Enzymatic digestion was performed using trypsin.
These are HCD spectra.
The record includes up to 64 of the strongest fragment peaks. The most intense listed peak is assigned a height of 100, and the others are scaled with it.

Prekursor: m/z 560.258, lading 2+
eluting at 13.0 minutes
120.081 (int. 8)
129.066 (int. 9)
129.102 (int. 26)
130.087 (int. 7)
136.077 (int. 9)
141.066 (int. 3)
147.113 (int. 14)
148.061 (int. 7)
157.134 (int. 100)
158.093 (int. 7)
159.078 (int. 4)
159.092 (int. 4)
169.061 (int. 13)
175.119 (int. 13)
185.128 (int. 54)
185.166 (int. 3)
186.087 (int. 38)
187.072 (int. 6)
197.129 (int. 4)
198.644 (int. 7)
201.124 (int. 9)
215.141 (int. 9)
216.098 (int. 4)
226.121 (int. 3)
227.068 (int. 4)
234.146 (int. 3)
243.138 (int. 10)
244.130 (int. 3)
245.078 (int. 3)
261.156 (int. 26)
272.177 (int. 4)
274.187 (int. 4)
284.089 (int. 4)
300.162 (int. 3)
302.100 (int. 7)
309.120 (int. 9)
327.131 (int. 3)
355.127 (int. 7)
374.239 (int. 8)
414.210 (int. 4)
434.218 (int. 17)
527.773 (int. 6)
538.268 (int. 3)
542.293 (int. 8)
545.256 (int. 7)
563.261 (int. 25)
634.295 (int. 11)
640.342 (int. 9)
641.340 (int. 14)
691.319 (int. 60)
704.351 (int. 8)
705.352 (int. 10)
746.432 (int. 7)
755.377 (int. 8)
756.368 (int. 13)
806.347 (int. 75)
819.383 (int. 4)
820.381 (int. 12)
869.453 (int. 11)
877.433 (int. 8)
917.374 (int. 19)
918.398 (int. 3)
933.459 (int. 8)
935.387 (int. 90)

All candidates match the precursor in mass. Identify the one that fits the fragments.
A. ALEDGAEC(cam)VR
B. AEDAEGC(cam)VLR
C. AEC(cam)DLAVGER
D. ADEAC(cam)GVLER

Answer: A, ALEDGAEC(cam)VR.

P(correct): 99%
Identified fragments:
129.066	internal GA
157.134	a2
158.093	y1-17
175.119	y1
185.128	b2
227.068	internal ED-18
245.078	internal ED
274.187	y2
284.089	internal EDG-18
302.100	internal EDG
434.218	y3
563.261	y4
634.295	y5
691.319	y6
806.347	y7
917.374	y8-18
935.387	y8